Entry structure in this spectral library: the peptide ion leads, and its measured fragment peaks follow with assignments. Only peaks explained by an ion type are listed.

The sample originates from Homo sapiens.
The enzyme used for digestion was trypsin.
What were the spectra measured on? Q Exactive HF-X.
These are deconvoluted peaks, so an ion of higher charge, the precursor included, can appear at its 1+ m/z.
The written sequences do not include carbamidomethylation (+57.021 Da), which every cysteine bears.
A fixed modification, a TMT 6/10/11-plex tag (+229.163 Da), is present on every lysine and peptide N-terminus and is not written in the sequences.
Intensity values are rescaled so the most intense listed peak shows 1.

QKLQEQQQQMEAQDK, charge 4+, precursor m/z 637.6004
101.071 | 0.24 immonium Q
102.055 | 0.11 immonium E
104.053 | 0.09 immonium M
230.170 | 0.56 intact tag
246.156 | 0.17 y2^2
257.124 | 0.10 internal QQ
261.090 | 0.07 internal ME
301.179 | 0.07 y3-18^2
376.275 | 0.97 y1
491.302 | 0.42 y2
602.334 | 0.11 y3-17
619.362 | 0.33 y3
690.398 | 0.32 y4
715.486 | 0.12 b2
819.440 | 0.20 y5
828.570 | 0.42 b3
950.481 | 0.09 y6
956.629 | 0.65 b4
1057.675 | 0.07 a5
1085.672 | 0.75 b5
1185.735 | 0.27 a6
1213.733 | 1.00 b6
1313.793 | 0.22 a7
1324.766 | 0.09 b7-17
1341.788 | 0.92 b7
1441.854 | 0.19 a8
1469.849 | 0.72 b8
1569.914 | 0.10 a9
1580.882 | 0.14 b9-17
1597.908 | 0.48 b9
P(correct): 0.99

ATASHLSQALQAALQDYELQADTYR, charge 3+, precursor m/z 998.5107
101.071 | 0.05 immonium Q
110.071 | 0.15 immonium H
136.076 | 0.04 immonium Y
175.119 | 0.13 y1
200.103 | 0.05 internal QA
216.098 | 0.04 internal SQ
230.170 | 0.22 intact tag
242.150 | 0.06 internal LQ
287.135 | 0.06 internal SQA
313.187 | 0.06 internal QAL
338.182 | 0.04 y2
400.219 | 0.03 internal LSQA
439.230 | 0.22 y3
473.292 | 0.05 b3
542.314 | 0.03 b4-18
554.257 | 0.04 y4
560.324 | 0.20 b4
625.295 | 0.06 y5
669.388 | 0.15 a5
679.373 | 0.10 b5-18
697.383 | 0.65 b5
753.353 | 0.05 y6
782.471 | 0.05 a6
810.467 | 0.35 b6
866.437 | 0.09 y7
879.491 | 0.22 b7-18
897.499 | 0.35 b7
995.480 | 0.04 y8
1007.547 | 0.45 b8-18
1025.558 | 0.55 b8
1068.600 | 0.06 a9
1078.582 | 0.09 b9-18
1096.595 | 1.00 b9
1158.544 | 0.19 y9
1209.679 | 0.27 b10
1273.570 | 0.12 y10
1309.744 | 0.03 a11
1320.714 | 0.03 b11-17
1337.738 | 0.26 b11
1384.606 | 0.06 y11-17
1391.752 | 0.03 b12-17
1401.629 | 0.11 y11
1408.775 | 0.18 b12
1479.813 | 0.05 b13
1514.712 | 0.12 y12
1585.751 | 0.11 y13
1656.787 | 0.10 y14
1767.821 | 0.03 y15-17
1784.846 | 0.04 y15
P(correct): 0.99

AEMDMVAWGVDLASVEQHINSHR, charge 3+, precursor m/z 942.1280
104.053 | 0.07 immonium M
110.071 | 0.17 immonium H
159.092 | 0.86 immonium W
175.119 | 0.29 y1
201.123 | 0.06 internal DL-28
229.118 | 0.07 internal DL
230.170 | 0.29 intact tag
244.108 | 0.09 internal WG
258.124 | 0.10 internal AW
272.124 | 0.10 internal GVD
301.208 | 0.06 b1
312.178 | 0.07 y2
315.145 | 0.07 internal AWG
399.210 | 0.09 y3
430.250 | 0.10 b2
458.203 | 0.14 internal WGVD
496.226 | 0.07 y4-17
513.253 | 0.22 y4
561.290 | 0.08 b3
626.337 | 0.16 y5
676.317 | 0.66 b4
763.395 | 0.26 y6
807.357 | 0.82 b5
874.427 | 0.06 y7-17
878.428 | 0.10 a6
891.454 | 0.16 y7
906.426 | 0.75 b6
977.463 | 1.00 b7
1003.476 | 0.04 y8-17
1020.497 | 0.24 y8
1091.505 | 0.08 b18-17^2
1119.565 | 0.15 y9
1135.548 | 0.04 a8
1163.542 | 0.16 b8
1189.580 | 0.06 y10-17
1206.598 | 0.34 y10
1220.563 | 0.23 b9
1277.634 | 0.28 y11
1319.632 | 0.04 b10
1390.719 | 0.13 y12
1434.659 | 0.09 b11
1488.724 | 0.05 y13-17
1505.746 | 0.17 y13
1661.837 | 0.10 y15
P(correct): 0.99

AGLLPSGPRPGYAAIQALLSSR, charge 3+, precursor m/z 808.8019
101.071 | 0.02 immonium Q
136.076 | 0.04 immonium Y
158.093 | 0.02 y1-17
175.119 | 0.08 y1
230.171 | 0.23 intact tag
245.124 | 0.02 y2-17
273.213 | 0.03 a1
301.207 | 0.04 b1
313.187 | 0.02 internal AIQ
332.157 | 0.02 y3-17
358.229 | 0.03 b2
443.318 | 0.03 a3
471.315 | 0.11 b3
539.832 | 0.04 b9^2
556.403 | 0.02 a4
584.398 | 0.13 b4
646.388 | 0.02 y6
681.450 | 0.02 b5
768.483 | 0.02 b6
774.449 | 0.02 y7
887.532 | 0.02 y8
958.569 | 0.02 y9
1029.606 | 0.03 y10
1346.744 | 0.11 y13
1466.832 | 0.03 b13
1537.871 | 0.11 b14
1650.954 | 0.06 b15
1779.015 | 0.07 b16
1823.981 | 0.04 y18-17
1841.005 | 0.08 y18
1850.053 | 0.08 b17
1954.092 | 0.03 y19
1963.134 | 0.04 b18
2067.171 | 0.02 y20
2124.194 | 0.06 y21
2424.395 | 1.00 precursor
P(correct): 0.99

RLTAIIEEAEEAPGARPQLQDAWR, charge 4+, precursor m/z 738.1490
102.055 | 0.17 immonium E
159.092 | 0.21 immonium W
175.119 | 0.49 y1
201.087 | 0.14 internal EA
230.170 | 0.67 intact tag
241.082 | 0.09 internal EE-18
259.093 | 0.12 internal EE
330.130 | 0.12 internal EEA
432.235 | 0.55 y3
643.445 | 0.22 a4
654.414 | 0.13 b4-17
671.439 | 0.33 b4
689.356 | 0.13 y12-17^2
756.529 | 0.60 a5
767.499 | 0.14 b5-17
784.524 | 0.66 b5
862.429 | 0.23 y15^2
869.613 | 0.20 a6
897.608 | 0.38 b6
998.656 | 0.17 a7
1013.517 | 0.26 y8
1026.651 | 0.67 b7
1127.700 | 0.22 a8
1155.694 | 0.86 b8
1226.731 | 0.39 b9
1297.677 | 0.11 y11
1355.774 | 0.36 b10
1394.730 | 0.83 y12
1465.767 | 1.00 y13
1475.294 | 0.14 precursor^2
1484.816 | 0.29 b11
1555.855 | 0.10 b12
1576.799 | 0.09 y14-18
1594.808 | 0.47 y14
1794.889 | 0.42 y16
1905.928 | 0.09 y17-18
1923.933 | 0.22 y17
2034.959 | 0.10 y18-18
P(correct): 0.99